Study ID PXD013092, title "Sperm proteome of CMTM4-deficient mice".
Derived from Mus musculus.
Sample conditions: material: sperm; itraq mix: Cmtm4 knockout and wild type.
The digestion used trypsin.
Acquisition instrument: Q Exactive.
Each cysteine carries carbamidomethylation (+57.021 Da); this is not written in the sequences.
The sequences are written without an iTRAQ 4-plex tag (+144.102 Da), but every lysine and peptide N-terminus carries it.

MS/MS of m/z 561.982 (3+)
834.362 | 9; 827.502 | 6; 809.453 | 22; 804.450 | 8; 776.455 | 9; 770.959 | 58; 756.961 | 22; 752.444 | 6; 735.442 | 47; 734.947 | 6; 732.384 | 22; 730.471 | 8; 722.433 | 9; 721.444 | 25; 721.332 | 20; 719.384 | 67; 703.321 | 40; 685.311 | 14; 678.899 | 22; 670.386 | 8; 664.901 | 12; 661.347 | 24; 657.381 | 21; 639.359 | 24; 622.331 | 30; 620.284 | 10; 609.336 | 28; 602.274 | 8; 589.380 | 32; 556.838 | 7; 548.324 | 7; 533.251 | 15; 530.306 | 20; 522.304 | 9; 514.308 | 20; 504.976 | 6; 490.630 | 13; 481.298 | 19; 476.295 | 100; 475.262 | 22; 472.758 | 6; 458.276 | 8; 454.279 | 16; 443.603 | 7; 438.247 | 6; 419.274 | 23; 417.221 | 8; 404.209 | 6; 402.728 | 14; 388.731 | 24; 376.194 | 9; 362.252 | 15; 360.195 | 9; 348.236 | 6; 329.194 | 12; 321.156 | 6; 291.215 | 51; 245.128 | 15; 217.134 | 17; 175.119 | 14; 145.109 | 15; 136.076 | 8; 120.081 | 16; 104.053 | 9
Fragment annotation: y1 (175.119) | y4 (522.304) | y5 (609.336) | y7 (809.453) | b4 (657.381) | b4++ (329.194) | b5 (804.450) | b5++ (402.728) | b6++ (438.247) | y2-NH3 (321.156) | b7-H2O++ (472.758) | a5 (776.455) | Imm-F (120.081) | Imm-Y (136.076) | intact tag (145.109)
Leading candidate: RLENFASLSALYR, probability 0.99
Mods: only the fixed ones; Formula: C73[13C]3H122N21[15N]O21; Theoretical neutral mass: 1682.9226 Da; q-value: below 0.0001; Protein: Acyl-coenzyme A diphosphatase NUDT19 (Nudt19, P11930); Taxon: Mus musculus; Measured neutral mass: 1682.924 Da